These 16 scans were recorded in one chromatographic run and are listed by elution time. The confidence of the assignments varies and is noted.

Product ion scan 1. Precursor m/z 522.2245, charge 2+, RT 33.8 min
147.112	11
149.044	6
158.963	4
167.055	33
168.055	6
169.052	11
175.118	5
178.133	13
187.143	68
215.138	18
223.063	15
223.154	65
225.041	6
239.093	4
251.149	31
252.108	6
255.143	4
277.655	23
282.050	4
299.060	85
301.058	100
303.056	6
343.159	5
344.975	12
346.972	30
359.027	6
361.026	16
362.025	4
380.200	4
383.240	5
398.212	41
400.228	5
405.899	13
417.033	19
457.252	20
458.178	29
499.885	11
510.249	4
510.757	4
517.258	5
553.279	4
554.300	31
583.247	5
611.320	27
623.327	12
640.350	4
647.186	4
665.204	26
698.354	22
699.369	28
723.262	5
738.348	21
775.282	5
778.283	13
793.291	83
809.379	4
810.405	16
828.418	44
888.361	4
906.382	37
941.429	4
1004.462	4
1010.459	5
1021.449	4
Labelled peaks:
y(1) +K: 147.112
y(4) +D[Cation:Na]SS: 458.178
y(7) +GYD: 793.291
y(8) +I: 906.382
b(2) +HI: 251.149
b(6): 723.262
y(7)-H2O: 775.282
y(8)-H2O: 888.361
a(2): 223.154
Proposed sequence: HIGYDDSSK + a sodium ion in place of a proton (+21.982 Da) (site open)
Confidence: good, 90%

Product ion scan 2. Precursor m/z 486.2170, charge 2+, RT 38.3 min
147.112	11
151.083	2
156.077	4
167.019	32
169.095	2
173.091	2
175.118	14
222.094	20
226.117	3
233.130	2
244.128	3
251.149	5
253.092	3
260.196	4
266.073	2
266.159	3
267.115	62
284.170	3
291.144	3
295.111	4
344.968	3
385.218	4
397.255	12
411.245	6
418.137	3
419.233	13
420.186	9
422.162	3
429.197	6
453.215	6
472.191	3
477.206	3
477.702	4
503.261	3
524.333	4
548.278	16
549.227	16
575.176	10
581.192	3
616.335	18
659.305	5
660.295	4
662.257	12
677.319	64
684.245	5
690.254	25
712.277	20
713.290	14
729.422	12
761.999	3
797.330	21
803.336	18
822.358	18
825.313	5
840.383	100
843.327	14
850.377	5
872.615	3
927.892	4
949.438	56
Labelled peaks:
y(1) +K: 147.112
y(2) +L: 260.196
y(3) +H: 397.255
y(4) +E[Cation:Na]: 548.278
y(5) +E: 677.319
y(6) +Y: 840.383
b(2) +MY: 295.111
b(4) +EE[Cation:Na]: 575.176
b(6) +HL: 825.313
y(5)-H2O: 659.305
y(5)-NH3: 660.295
a(2): 267.115
precursor-H2O++: 477.206
precursor-NH3++: 477.702
internal HL: 251.149
internal YEE[Cation:Na]H: 581.192
Proposed sequence: MYEEHLK + a sodium ion in place of a proton (+21.982 Da) (site open)
Confidence: good, 90%

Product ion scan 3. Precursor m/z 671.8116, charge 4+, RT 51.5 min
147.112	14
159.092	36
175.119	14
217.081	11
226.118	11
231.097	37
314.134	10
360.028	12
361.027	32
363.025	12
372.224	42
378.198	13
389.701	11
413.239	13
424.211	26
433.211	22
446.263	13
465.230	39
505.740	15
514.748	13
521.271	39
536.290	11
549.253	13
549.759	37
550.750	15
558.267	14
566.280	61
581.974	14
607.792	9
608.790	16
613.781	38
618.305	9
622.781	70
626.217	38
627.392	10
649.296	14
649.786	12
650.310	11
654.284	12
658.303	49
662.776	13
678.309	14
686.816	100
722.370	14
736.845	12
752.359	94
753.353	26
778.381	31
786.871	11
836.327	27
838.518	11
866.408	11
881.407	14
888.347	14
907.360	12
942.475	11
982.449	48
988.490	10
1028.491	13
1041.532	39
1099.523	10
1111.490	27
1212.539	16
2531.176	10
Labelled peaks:
y(1) +K: 147.112
y(4) +GSS: 378.198
y(5) +S: 465.230
y(6) +T: 566.280
y(7) +W: 752.359
y(8) +E: 881.407
y(9) +T: 982.449
y(10) +E: 1111.490
y(11) +T: 1212.539
b(4): 536.290
b(6) +NQ: 778.381
b(6)++: 389.701
b(7)++ +S: 433.211
b(8) +Y: 1028.491
b(8)++: 514.748
b(9)++ +S: 558.267
b(10)++ +E: 622.781
b(11)++ +A: 658.303
b(12)++ +G: 686.816
b(14)++ +VT: 786.871
y(6)-NH3: 549.253
b(7)-H2O++: 424.211
b(8)-H2O++: 505.740
b(9)-NH3++: 549.759
b(10)-H2O++: 613.781
b(11)-H2O++: 649.296
b(11)-NH3++: 649.786
b(12)-NH3++: 678.309
internal SE: 217.081
internal TE: 231.097
imm. W: 159.092
Proposed sequence: RIEHNQSYSEAGVTETEWTSGSSK via the M+1 peak
Confidence: firm, 99%

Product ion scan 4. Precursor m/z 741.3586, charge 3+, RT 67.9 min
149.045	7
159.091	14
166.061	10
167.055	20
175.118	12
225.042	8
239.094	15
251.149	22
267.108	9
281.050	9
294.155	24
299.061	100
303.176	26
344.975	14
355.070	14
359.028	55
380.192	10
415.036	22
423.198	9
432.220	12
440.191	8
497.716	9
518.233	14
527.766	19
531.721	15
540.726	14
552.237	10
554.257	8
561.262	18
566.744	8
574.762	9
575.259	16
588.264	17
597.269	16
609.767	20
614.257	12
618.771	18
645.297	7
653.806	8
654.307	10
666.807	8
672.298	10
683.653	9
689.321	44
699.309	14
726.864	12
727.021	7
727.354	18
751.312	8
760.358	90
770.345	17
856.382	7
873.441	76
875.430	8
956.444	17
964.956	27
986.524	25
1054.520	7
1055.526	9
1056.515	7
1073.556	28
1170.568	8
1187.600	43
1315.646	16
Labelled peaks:
y(1) +R: 175.118
y(2) +Q: 303.176
y(3) +E: 432.220
y(4) +E: 561.262
y(5) +Q: 689.321
y(6) +A: 760.358
y(7) +L: 873.441
y(8) +L: 986.524
y(9) +S: 1073.556
y(10) +N: 1187.600
y(11) +Q: 1315.646
y(12)++ +H: 726.864
y(16)++: 964.956
b(2) +[Carbamyl]-IH: 294.155
b(3) +E: 423.198
b(4) +E: 552.237
b(5) +F: 699.309
b(6) +A: 770.345
b(8)++ +HQ: 518.233
b(9)++ +N: 575.259
b(10)++ +S: 618.771
y(5)-NH3: 672.298
y(10)-NH3: 1170.568
y(16)-NH3++: 956.444
b(9)-NH3++: 566.744
b(10)-H2O++: 609.767
b(11)-NH3++: 666.807
internal HE: 267.108
Proposed sequence: [Carbamyl]-IHEEFAHQNSLLAQEEQR
Confidence: good, 85%

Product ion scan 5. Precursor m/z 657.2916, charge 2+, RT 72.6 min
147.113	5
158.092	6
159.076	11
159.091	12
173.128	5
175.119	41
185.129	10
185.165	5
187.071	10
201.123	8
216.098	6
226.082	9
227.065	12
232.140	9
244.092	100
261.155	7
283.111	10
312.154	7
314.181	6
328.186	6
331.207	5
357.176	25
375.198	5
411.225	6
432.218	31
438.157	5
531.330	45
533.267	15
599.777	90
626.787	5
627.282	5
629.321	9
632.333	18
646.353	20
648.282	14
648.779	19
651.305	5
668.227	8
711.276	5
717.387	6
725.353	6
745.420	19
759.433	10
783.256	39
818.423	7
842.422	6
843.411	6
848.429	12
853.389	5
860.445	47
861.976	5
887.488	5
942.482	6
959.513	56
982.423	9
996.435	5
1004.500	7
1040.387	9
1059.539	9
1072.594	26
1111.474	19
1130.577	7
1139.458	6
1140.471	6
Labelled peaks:
y(1) +R: 175.119
y(3) +GV: 331.207
y(5) +SL: 531.330
y(6) +D: 646.353
y(7) +A: 717.387
y(8) +M: 848.429
y(11)++ +AQE[Cation:Na]: 599.777
b(2) +DA: 187.071
b(6): 668.227
b(7) +D: 783.256
b(10) +SLG: 1040.387
b(11) +V: 1139.458
y(1)-NH3: 158.092
y(3)-NH3: 314.181
y(6)-NH3: 629.321
y(9)-NH3: 982.423
a(2): 159.076
a(11): 1111.474
precursor-H2O++: 648.282
precursor-NH3++: 648.779
b(11) isotope: 1140.471
Proposed sequence: DAQEMADSLGVR + a sodium ion in place of a proton (+21.982 Da) (site open)
Confidence: good, 90%

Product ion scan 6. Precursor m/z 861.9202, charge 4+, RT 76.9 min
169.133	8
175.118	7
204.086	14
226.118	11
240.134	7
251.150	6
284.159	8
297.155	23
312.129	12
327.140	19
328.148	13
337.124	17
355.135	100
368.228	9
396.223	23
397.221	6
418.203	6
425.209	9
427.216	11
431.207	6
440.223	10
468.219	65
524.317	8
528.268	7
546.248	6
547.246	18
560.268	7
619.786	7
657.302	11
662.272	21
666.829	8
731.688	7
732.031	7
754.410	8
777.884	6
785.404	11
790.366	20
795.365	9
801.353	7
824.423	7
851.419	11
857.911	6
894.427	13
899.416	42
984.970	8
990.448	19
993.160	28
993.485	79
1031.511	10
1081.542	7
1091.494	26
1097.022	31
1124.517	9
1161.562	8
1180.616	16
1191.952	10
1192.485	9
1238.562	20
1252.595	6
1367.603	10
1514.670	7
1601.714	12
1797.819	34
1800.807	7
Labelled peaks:
y(1) +R: 175.118
y(3) +NE: 418.203
y(4) +E: 547.246
y(5) +D: 662.272
y(6) +K: 790.366
y(7)++ +A: 431.207
y(8) +E: 990.448
y(9) +T: 1091.494
y(9)++: 546.248
y(10) +F: 1238.562
y(10)++: 619.786
y(11) +E: 1367.603
y(12) +F: 1514.670
y(13) +S: 1601.714
y(13)++: 801.353
y(15) +PV: 1797.819
y(15)++: 899.416
y(19)++: 1097.022
y(19)+++: 731.688
y(26)+++: 993.160
b(3) +[Carbamyl]-SSH: 355.135
b(4) +L: 468.219
b(7) +PTE: 795.365
b(8) +V: 894.427
b(10) +TE: 1124.517
b(15)++: 824.423
b(3)-H2O: 337.124
b(12)-NH3++: 666.829
a(3): 327.140
a(4): 440.223
internal PQ: 226.118
internal HL: 251.150
internal PVS: 284.159
internal PQA: 297.155
internal PTE: 328.148
internal PQAV: 396.223
internal PTEV: 427.216
internal PTEVT: 528.268
internal PVSFE: 560.268
Proposed sequence: [Carbamyl]-SSHLPTEVTEKPQAVPVSFEFTEAKDENER
Confidence: good, 85%

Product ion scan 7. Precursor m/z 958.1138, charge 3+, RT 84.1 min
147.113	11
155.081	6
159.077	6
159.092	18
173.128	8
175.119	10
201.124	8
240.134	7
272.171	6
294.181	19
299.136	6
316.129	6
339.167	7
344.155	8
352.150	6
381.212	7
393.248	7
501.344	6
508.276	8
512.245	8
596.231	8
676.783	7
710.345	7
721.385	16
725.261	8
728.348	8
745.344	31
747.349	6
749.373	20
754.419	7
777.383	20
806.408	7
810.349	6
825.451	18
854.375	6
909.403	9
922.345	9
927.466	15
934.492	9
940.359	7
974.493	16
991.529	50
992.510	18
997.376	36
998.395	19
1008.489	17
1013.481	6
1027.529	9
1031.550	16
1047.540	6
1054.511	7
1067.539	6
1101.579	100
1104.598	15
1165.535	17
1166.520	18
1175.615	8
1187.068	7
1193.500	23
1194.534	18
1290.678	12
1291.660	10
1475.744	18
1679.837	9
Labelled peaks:
y(1) +K: 147.113
y(2) +F: 294.181
y(3) +V: 393.248
y(4) +D: 508.276
y(8): 991.529
y(9) +I: 1104.598
y(11) +DA: 1290.678
b(5): 596.231
b(6) +E: 725.261
b(8) +SQ: 940.359
b(9) +G: 997.376
b(11) +PV: 1193.500
y(8)-NH3: 974.493
b(8)-H2O: 922.345
Proposed sequence: AEEHEESQGPVGTETDAINQQLDVFK via the M+1 peak
Confidence: good, 90%

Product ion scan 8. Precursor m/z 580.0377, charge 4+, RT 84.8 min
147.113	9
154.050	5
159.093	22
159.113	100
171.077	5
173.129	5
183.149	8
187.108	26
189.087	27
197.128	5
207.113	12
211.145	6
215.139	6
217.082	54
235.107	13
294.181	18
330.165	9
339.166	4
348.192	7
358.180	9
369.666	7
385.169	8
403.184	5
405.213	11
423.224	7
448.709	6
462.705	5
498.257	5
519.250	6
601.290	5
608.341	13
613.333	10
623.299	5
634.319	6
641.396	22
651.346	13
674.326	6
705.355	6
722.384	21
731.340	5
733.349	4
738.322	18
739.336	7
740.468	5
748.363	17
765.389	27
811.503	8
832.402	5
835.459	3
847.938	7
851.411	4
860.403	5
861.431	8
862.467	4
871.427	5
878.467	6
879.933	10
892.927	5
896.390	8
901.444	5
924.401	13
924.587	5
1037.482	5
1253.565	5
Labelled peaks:
y(1) +K: 147.113
y(2) +F: 294.181
y(3) +E: 423.224
y(5) +GK[Carbamyl]: 651.346
y(6) +N: 765.389
y(7) +L: 878.467
y(14)++: 901.444
y(14)+++: 601.290
b(2) +SV: 187.108
b(4) +SE: 403.184
y(3)-H2O: 405.213
y(5)-NH3: 634.319
y(6)-NH3: 748.363
y(14)-NH3++: 892.927
b(4)-H2O: 385.169
b(5)-H2O: 498.257
a(2): 159.113
internal LP-CO: 183.149
internal SE-CO: 189.087
internal LP: 211.145
internal SE: 217.082
internal SEL: 330.165
internal PIM[Oxidation]: 358.180
internal PIM[Oxidation]HQ: 623.299
internal PIM[Oxidation]HQD: 738.322
imm. W: 159.093
Proposed sequence: SVSELPIM[Oxidation]HQDWLNGK[Carbamyl]EFK
Confidence: fair, 70%
Alternative assignments: SVSELPIMHQDW[Oxidation]LNGK[Carbamyl]EFK (speculative, 10%)
These differ only in where the modification sits.

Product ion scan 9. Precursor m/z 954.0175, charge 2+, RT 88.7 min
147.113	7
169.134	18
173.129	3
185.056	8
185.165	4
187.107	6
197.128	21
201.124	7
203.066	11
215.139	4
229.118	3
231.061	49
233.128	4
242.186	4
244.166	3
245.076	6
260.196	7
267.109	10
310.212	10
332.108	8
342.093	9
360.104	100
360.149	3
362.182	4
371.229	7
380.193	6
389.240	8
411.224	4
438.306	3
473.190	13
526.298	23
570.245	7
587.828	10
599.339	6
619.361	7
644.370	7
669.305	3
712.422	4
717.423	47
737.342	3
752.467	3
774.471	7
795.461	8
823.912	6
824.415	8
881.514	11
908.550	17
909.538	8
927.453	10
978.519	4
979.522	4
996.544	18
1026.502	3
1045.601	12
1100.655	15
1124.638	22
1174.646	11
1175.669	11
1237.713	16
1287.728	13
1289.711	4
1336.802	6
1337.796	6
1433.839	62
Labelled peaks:
y(1) +K: 147.113
y(2) +L: 260.196
y(3) +E: 389.240
y(4) +H: 526.298
y(6) +LI: 752.467
y(7) +E: 881.514
y(8) +D: 996.544
y(9) +K: 1124.638
y(10) +L: 1237.713
y(10)++: 619.361
y(11) +V: 1336.802
y(12) +P: 1433.839
y(12)++: 717.423
b(2) +DD: 231.061
b(3) +E: 360.104
b(4) +I: 473.190
b(5) +P: 570.245
b(6) +V: 669.305
b(14)++: 823.912
y(2)-H2O: 242.186
y(3)-H2O: 371.229
y(8)-H2O: 978.519
y(8)-NH3: 979.522
b(3)-H2O: 342.093
a(2): 203.066
a(3): 332.108
internal PV-CO: 169.134
internal PV: 197.128
internal DE: 245.076
internal HE: 267.109
internal IPV: 310.212
internal IHE-H2O: 362.182
internal IHE: 380.193
internal PVLK: 438.306
b(14)++ isotope: 824.415
y(11) isotope: 1337.796
Proposed sequence: DDEIPVLKDELIHELK via the M+1 peak
Confidence: firm, 99%

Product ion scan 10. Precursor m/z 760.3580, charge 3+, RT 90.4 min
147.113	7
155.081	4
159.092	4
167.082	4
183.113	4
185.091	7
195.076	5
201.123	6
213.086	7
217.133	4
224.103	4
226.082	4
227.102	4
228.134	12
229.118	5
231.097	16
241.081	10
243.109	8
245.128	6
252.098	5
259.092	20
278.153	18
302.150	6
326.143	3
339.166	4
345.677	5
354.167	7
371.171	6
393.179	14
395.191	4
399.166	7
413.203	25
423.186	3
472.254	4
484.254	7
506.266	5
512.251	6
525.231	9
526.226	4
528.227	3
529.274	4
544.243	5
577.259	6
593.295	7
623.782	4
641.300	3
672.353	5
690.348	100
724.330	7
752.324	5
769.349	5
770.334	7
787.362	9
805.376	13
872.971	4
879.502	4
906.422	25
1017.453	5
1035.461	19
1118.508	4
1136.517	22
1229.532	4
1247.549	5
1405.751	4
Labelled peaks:
y(1) +K: 147.113
y(2) +M: 278.153
y(3) +D: 393.179
y(4) +L: 506.266
y(5) +S: 593.295
y(6) +P: 690.348
y(6)++: 345.677
y(7) +D: 805.376
y(8) +T: 906.422
y(9) +E: 1035.461
y(10) +T: 1136.517
b(2) +EE: 259.092
b(7): 787.362
y(9)-H2O: 1017.453
y(10)-H2O: 1118.508
y(11)-NH3: 1247.549
y(11)-H2O++: 623.782
b(2)-H2O: 241.081
b(3)-H2O: 354.167
b(5)-H2O: 525.231
b(7)-H2O: 769.349
b(7)-NH3: 770.334
a(2): 231.097
internal GP: 155.081
internal PS-H2O: 167.082
internal SL-H2O: 183.113
internal PS: 185.091
internal SL: 201.123
internal DP: 213.086
internal PF-CO: 217.133
internal LN: 228.134
internal LD: 229.118
internal NQ: 243.109
internal PF: 245.128
internal GPF: 302.150
internal DPSL: 413.203
internal PFLN: 472.254
internal PSLDM: 544.243
Proposed sequence: EELNGPFLNQTETDPSLDMK via the M+1 peak
Confidence: firm, 99%

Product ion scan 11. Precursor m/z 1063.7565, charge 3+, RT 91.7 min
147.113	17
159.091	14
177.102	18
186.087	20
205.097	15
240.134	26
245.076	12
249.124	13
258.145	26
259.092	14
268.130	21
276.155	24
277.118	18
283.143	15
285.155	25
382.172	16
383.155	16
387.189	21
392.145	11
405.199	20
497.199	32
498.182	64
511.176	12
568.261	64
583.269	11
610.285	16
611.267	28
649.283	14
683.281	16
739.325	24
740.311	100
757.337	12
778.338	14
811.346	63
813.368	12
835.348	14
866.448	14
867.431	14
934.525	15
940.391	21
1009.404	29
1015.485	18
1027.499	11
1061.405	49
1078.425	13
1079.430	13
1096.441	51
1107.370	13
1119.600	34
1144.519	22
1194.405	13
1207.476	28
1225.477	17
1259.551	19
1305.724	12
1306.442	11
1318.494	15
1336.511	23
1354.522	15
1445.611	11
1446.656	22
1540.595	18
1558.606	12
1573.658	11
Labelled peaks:
y(1) +K: 147.113
y(2) +E: 276.155
y(3) +E: 405.199
y(4) +Y: 568.261
y(5) +D: 683.281
y(6) +G: 740.311
y(7) +A: 811.346
y(8) +E: 940.391
y(9) +S[Phospho]: 1107.370
y(10) +S: 1194.405
b(2) +QG: 186.087
b(3) +V: 285.155
b(7): 757.337
b(22)++: 1225.477
y(2)-H2O: 258.145
y(3)-H2O: 387.189
y(9)-H3PO4: 1009.404
y(10)-H3PO4: 1096.441
y(11)-NH3: 1306.442
y(12)-H3PO4: 1354.522
y(14)-H3PO4: 1558.606
b(3)-NH3: 268.130
b(4)-H2O: 382.172
b(4)-NH3: 383.155
b(5)-H2O: 497.199
b(5)-NH3: 498.182
b(6)-H2O: 610.285
b(6)-NH3: 611.267
b(7)-H2O: 739.325
b(8)-H2O: 867.431
b(9)-NH3: 1015.485
b(10)-NH3: 1144.519
b(11)-NH3: 1259.551
b(13)-NH3: 1445.611
b(15)-NH3: 1573.658
internal GF-CO: 177.102
internal GF: 205.097
internal ED: 245.076
internal FE-CO: 249.124
internal EE: 259.092
internal FE: 277.118
internal FED: 392.145
Proposed sequence: QGVDDIEKFEDEGAGFEESS[Phospho]EAGDYEEK
Confidence: good, 85%
Alternative assignments: QGVDDIEKFEDEGAGFEES[Phospho]SEAGDYEEK (speculative, 10%)
These differ only in where the modification sits.

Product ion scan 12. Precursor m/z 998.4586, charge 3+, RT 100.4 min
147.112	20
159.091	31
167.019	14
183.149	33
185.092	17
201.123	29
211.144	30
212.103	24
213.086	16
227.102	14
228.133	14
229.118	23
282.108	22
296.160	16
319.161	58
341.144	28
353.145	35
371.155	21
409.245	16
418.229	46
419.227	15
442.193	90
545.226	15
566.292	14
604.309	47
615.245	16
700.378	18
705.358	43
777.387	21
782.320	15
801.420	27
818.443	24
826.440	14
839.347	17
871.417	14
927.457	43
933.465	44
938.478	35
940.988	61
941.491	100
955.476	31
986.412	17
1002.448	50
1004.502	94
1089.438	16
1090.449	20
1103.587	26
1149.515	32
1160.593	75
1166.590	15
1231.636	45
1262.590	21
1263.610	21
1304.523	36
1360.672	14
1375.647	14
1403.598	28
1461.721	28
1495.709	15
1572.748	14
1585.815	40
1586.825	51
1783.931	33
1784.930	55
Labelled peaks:
y(1) +K: 147.112
y(3) +GD: 319.161
y(4) +V: 418.229
y(5) +W: 604.309
y(6) +T: 705.358
y(7) +L: 818.443
y(8) +D: 933.465
y(9) +A: 1004.502
y(11) +GV: 1160.593
y(12) +A: 1231.636
y(13) +E: 1360.672
y(14) +T: 1461.721
b(2) +DP: 213.086
b(4) +SA: 371.155
b(5) +A: 442.193
b(8) +PNE: 782.320
b(9) +G: 839.347
b(10) +F: 986.412
b(11) +C: 1089.438
b(14) +SAG: 1304.523
b(15) +V: 1403.598
y(7)-NH3: 801.420
y(15)-NH3: 1572.748
b(3)-H2O: 282.108
b(4)-H2O: 353.145
a(2): 185.092
internal DL-CO: 201.123
internal PN: 212.103
internal VQ: 228.133
internal DL: 229.118
internal PNE: 341.144
imm. W: 159.091
b(11) isotope: 1090.449
Proposed sequence: DPSAAPNEGFCSAGVQTEAGVADLTWVGDK via the M+1 peak
Confidence: firm, 98%

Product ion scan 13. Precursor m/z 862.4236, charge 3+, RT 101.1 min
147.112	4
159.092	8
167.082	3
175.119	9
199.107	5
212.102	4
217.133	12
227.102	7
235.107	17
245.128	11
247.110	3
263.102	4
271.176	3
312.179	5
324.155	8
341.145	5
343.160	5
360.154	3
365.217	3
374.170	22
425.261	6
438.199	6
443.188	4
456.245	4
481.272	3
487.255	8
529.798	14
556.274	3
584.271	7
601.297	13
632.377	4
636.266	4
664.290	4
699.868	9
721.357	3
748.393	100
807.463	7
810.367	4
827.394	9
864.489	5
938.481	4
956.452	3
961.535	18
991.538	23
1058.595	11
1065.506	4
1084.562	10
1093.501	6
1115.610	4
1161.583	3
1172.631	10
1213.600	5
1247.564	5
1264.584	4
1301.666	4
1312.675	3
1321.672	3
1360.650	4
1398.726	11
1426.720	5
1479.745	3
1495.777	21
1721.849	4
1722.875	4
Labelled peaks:
y(1) +R: 175.119
y(2) +H: 312.179
y(3) +L: 425.261
y(6) +PWV: 807.463
y(7) +G: 864.489
y(8) +P: 961.535
y(8)++: 481.272
y(9) +P: 1058.595
y(9)++: 529.798
y(10) +G: 1115.610
y(11) +G: 1172.631
y(12) +E: 1301.666
y(13) +P: 1398.726
y(13)++: 699.868
y(14) +P: 1495.777
y(14)++: 748.393
y(21)++: 1161.583
b(2) +DF: 263.102
b(3) +P: 360.154
b(5) +FE: 636.266
a(2): 235.107
internal PE-CO: 199.107
internal NP: 212.102
internal FP-CO: 217.133
internal PE: 227.102
internal FP: 245.128
internal PEP: 324.155
internal NPE: 341.145
internal PFE: 374.170
internal NPEP: 438.199
internal PFEL: 487.255
internal PFELN: 601.297
imm. W: 159.092
Proposed sequence: DFPFELNPEPPEGGPPGPWVLHR via the M+1 peak
Confidence: good, 90%
Alternative assignments: DFPFELN[Deamidated]PEPPEGGPPGPWVLHR (speculative, 5%)
A deamidated peptide is hard to tell from a heavier isotope of the unmodified one.

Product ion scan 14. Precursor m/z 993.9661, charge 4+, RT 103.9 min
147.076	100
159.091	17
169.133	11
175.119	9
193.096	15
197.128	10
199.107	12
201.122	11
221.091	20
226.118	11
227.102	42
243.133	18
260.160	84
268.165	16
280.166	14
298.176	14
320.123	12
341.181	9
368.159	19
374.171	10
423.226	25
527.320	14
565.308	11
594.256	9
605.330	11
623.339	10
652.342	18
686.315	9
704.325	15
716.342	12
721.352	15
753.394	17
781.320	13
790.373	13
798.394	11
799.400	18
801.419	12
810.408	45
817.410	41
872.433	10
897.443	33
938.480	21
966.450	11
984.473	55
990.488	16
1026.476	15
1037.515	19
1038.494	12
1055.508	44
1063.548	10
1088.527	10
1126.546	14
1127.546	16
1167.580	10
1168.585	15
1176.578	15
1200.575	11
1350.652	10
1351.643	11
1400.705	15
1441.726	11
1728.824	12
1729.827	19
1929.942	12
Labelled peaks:
y(1) +R: 175.119
y(4) +YLN: 565.308
y(5) +S: 652.342
y(6) +T: 753.394
y(7) +G: 810.408
y(8) +S: 897.443
y(9) +S: 984.473
y(10) +A: 1055.508
y(11) +I: 1168.585
b(3) +GFD: 320.123
b(6) +FQW: 781.320
y(9)-H2O: 966.450
y(10)-NH3: 1038.494
internal PDK: 341.181
internal PDKPMF: 716.342
imm. W: 159.091
Proposed sequence: GFDFQWPQPDKPMFFYVTQGQEEIASSGTSYLNR via the M+2 peak
Confidence: good, 85%

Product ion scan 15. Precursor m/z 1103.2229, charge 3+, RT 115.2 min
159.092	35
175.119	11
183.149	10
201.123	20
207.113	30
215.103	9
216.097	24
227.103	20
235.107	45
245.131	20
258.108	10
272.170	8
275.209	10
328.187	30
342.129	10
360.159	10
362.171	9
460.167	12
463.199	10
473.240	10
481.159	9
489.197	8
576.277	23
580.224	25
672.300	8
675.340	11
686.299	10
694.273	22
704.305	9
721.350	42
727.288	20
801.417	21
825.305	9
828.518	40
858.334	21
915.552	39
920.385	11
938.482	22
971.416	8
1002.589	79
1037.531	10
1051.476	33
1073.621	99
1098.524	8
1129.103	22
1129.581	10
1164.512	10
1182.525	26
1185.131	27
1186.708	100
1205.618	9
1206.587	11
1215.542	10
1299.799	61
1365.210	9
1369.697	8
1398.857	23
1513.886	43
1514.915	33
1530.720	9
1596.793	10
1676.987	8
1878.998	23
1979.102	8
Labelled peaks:
y(2) +KK: 275.209
y(7): 828.518
y(8) +S: 915.552
y(9) +S: 1002.589
y(10) +A: 1073.621
y(11) +L: 1186.708
y(12) +I: 1299.799
y(13) +V: 1398.857
y(14) +D: 1513.886
y(17) +DSY: 1878.998
y(21)++: 1185.131
b(2) +YA: 235.107
b(6): 694.273
b(7) +M: 825.305
b(9) +II: 1051.476
b(10) +M: 1182.525
b(8)-H2O: 920.385
b(10)-H2O: 1164.512
a(2): 207.113
internal VD: 215.103
internal SQ: 216.097
internal MI: 245.131
internal QE: 258.108
internal DVI: 328.187
internal DMI: 360.159
internal FVD: 362.171
internal SQED: 460.167
internal DMII: 473.240
internal DSYD: 481.159
Proposed sequence: YASQEDMIIMFVDSYDVILASSPTELLKK via the M+1 peak
Confidence: firm, 99%

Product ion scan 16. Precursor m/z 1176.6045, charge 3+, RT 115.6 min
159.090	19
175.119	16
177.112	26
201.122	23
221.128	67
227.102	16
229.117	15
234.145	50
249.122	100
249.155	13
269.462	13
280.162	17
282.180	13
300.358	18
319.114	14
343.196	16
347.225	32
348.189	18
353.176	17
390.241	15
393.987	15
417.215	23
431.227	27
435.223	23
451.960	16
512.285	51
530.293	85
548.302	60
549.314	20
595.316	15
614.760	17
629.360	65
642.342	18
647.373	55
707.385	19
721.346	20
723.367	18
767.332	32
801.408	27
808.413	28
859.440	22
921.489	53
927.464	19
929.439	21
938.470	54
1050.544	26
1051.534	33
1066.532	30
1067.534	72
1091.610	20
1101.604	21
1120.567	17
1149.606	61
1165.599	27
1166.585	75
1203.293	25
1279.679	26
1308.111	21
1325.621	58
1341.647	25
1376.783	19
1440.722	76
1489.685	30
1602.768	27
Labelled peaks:
y(2) +SK: 234.145
y(3) +L: 347.225
y(6) +QTM: 707.385
y(7) +T: 808.413
y(8) +L: 921.489
y(9) +E: 1050.544
y(10) +V: 1149.606
b(2) +TF: 249.122
b(3) +V: 348.189
b(4) +S: 435.223
b(5) +L: 548.302
b(6) +V: 647.373
b(4)-H2O: 417.215
b(5)-H2O: 530.293
b(6)-H2O: 629.360
a(2): 221.128
internal LTQ: 343.196
Proposed sequence: TFVSLVPTSAHTGDGM[Oxidation]GSLIYLLVELTQTMLSK via the M+2 peak
Confidence: fair, 75%
Alternative assignments: TFVSLVPTSAHTGDGMGSLIYLLVELTQTM[Oxidation]LSK via the M+2 peak (speculative, 5%)
These differ only in where the modification sits.

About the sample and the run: Sample origin: Rattus norvegicus. Sample details: material: beta cell line (insulinoma cells); extract: anti-FLAG co-immunoprecipitate, on-bead tryptic digest. Enzyme: trypsin. The measurements used Q Exactive as the mass spectrometer and HCD for fragmentation.